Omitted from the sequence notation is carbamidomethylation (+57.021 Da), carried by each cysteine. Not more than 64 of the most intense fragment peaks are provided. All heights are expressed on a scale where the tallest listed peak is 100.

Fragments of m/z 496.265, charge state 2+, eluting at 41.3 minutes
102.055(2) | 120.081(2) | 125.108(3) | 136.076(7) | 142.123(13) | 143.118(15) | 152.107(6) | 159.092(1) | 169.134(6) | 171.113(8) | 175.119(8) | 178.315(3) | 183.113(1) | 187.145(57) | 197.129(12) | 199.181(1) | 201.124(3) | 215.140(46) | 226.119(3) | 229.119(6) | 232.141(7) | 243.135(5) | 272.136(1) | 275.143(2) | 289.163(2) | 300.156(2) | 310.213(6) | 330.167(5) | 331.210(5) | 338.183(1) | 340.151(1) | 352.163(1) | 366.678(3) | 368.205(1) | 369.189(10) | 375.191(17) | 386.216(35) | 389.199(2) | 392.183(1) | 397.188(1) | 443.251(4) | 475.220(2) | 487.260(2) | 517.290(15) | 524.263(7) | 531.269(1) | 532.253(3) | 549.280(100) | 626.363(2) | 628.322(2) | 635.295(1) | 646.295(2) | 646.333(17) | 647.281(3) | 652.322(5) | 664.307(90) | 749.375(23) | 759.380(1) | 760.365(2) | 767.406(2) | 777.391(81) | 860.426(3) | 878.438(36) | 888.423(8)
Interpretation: LTIDYPNR, 99%
Monoisotopic mass: 990.5134 Da
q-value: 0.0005
Source protein: Low-density lipoprotein receptor-related protein 2 (LRP2, P98164)
Peptide ends: one end was not made by the enzyme
Order not fixed by the main ion series: none
Assigned peaks:
549.280  y4
664.307  y5
777.391  y6
187.145  a2
215.140  b2
878.438  y7
386.216  y3
197.129  b2-H2O
369.189  y3-NH3
175.119  y1
136.076  immonium Y
229.119  int(ID)
310.213  b3-H2O
330.167  int(TID)
443.251  b4
532.253  y4-NH3
201.124  int(ID-CO)
860.426  y7-H2O
647.281  y5-NH3
389.199  y6^2
646.295  y5-H2O
275.143  y4^2
289.163  y2
760.365  y6-NH3
487.260  parent-H2O^2
392.183  int(IDY)
272.136  y2-NH3
531.269  y4-H2O
368.205  y3-H2O
759.380  y6-H2O

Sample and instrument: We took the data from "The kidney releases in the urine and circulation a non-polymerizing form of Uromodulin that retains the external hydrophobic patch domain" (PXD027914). The sample was taken from Homo sapiens. Conditions of this sample: method: Orbitrap Fusion Lumos, trypsin digest, EThcD. Proteolysis: trypsin. For these spectra the fragmentation method was HCD.